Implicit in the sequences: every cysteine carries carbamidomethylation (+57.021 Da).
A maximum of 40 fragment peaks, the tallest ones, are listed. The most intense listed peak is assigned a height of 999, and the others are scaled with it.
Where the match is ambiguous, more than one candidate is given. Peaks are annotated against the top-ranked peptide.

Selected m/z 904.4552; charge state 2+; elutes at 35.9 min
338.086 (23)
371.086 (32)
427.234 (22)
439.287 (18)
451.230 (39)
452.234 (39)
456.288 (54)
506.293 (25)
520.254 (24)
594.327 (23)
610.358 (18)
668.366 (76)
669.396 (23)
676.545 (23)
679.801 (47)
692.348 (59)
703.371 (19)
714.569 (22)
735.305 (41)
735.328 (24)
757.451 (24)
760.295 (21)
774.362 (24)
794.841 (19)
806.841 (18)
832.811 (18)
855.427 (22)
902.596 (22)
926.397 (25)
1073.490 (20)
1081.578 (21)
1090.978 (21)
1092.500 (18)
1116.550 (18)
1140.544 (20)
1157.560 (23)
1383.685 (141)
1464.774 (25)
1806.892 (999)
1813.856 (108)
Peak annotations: 456.29 is y4; 668.37 is y6; 1157.56 is y10; 451.23 is b4; 926.40 is b8; 520.25 is b9^2; 1140.54 is b10
Interpretation: VHDVSLDCLTPDPALR - 0.70; alternatively something else - 0.30

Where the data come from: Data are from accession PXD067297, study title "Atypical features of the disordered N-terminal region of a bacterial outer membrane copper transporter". This one is from Caulobacter vibrioides NA1000. Experimental condition: strain: NA1000; medium: PYE. Digestion was done with trypsin. Instrument of acquisition: timsTOF Pro.